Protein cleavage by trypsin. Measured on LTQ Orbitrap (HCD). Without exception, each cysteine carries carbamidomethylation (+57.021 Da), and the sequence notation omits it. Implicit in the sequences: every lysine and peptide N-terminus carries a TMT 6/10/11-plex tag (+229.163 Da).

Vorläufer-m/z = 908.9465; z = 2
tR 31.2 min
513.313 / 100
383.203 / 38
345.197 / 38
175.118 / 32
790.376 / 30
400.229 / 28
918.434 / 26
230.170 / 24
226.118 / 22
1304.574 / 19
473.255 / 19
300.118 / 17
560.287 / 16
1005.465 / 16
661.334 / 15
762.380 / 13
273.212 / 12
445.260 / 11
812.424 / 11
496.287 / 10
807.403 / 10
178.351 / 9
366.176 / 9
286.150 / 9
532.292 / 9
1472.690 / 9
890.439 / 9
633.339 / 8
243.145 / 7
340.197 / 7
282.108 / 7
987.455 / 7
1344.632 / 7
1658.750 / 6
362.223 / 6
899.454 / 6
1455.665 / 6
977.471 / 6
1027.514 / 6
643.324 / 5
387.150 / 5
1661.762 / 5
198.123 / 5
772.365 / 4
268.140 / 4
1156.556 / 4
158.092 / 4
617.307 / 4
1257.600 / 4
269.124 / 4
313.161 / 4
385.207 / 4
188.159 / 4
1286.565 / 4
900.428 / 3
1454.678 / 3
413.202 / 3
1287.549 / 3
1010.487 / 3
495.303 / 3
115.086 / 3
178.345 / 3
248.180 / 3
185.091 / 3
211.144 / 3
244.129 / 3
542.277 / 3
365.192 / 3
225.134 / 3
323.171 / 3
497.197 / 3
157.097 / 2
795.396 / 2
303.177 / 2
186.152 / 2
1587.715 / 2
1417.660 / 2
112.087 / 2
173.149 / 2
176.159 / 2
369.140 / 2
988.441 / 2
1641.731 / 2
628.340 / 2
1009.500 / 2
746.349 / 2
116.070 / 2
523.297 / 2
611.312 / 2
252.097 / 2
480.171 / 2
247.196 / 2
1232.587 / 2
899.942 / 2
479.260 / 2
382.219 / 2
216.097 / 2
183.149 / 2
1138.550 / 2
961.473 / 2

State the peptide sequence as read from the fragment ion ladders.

Precursor neutral mass is 1815.878 Da (m/z 908.9465, charge state 2+).

We read the y series from the C-terminus, starting from water plus a proton (19.018):
y1 175.118: +156.100 = R
y2 303.177: +128.059 = Q
y3 400.229: +97.052 = P
y4 513.313: +113.084 = L/I
y5 628.340: +115.027 = D
y7 812.424: +184.084 = a gap (could be P + S, in either order)
y8 899.454: +87.030 = S
y9 1027.514: +128.060 = Q
y10 1156.556: +129.042 = E
y11 1257.600: +101.044 = T
y12 1344.632: +87.032 = S
y13 1472.690: +128.058 = Q
Step from the final y ion to the whole peptide (MH+): 344.20 = D with the terminal +229.16

In the b series, reading runs from the N-terminus and begins at a proton (1.007):
b1 345.197: +344.190 = D with the terminal +229.16
b2 473.255: +128.058 = Q
b3 560.287: +87.032 = S
b4 661.334: +101.047 = T
b5 790.376: +129.042 = E
b6 918.434: +128.058 = Q
b7 1005.465: +87.031 = S
b? 1304.574: +299.109 = a gap, not read here
b? 1417.660: +113.086 = L/I
(MH+ - H2O) less the final b ion: 381.22 = a gap, not read here

What the steps support is DQSTEQS<184.084>DLPQR; they leave the rest open. Mass does not tell L from I, so L stands for either.

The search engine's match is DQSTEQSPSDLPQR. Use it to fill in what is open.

The gap of 184.084 is PS, calculated 184.085.
The peptide's calculated mass is 1815.880 Da.

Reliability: very high, 99%
Interpreted peaks: 513.313 = y4, 383.203 = y3-NH3, 345.197 = b1, 175.118 = y1, 790.376 = b5, 400.229 = y3, 918.434 = b6, 230.170 = cleaved tag, 226.118 = internal-PQ, 1304.574 = b10, 473.255 = b2, 300.118 = internal-PSD, 560.287 = b3, 1005.465 = b7, 661.334 = b4, 762.380 = a5, 445.260 = a2, 812.424 = y7, 496.287 = y4-NH3, 286.150 = y2-NH3, 532.292 = a3, 1472.690 = y13, 890.439 = a6, 633.339 = a4, 282.108 = internal-PSD-H2O, 987.455 = b7-H2O, 1344.632 = y12, 899.454 = y8, 1455.665 = y13-NH3, 977.471 = a7, 1027.514 = y9, 643.324 = b4-H2O, 387.150 = internal-SPSD, 198.123 = internal-PQ-CO, 772.365 = b5-H2O, 1156.556 = y10, 158.092 = y1-NH3, 1257.600 = y11, 1286.565 = b10-H2O, 900.428 = precursor-NH3++, 1454.678 = y13-H2O, 413.202 = internal-PSDL, 1287.549 = b10-NH3, 1010.487 = y9-NH3, 495.303 = y4-H2O, 185.091 = internal-SP, 211.144 = internal-LP, 542.277 = b3-H2O, 157.097 = internal-SP-CO, 795.396 = y7-NH3, 303.177 = y2, 1417.660 = b11, 112.087 = imm R-NH3, 988.441 = b7-NH3, 628.340 = y5, 1009.500 = y9-H2O, 611.312 = y5-NH3, 899.942 = precursor-H2O++, 382.219 = y3-H2O, 216.097 = internal-QS, 183.149 = internal-LP-CO, 1138.550 = y10-H2O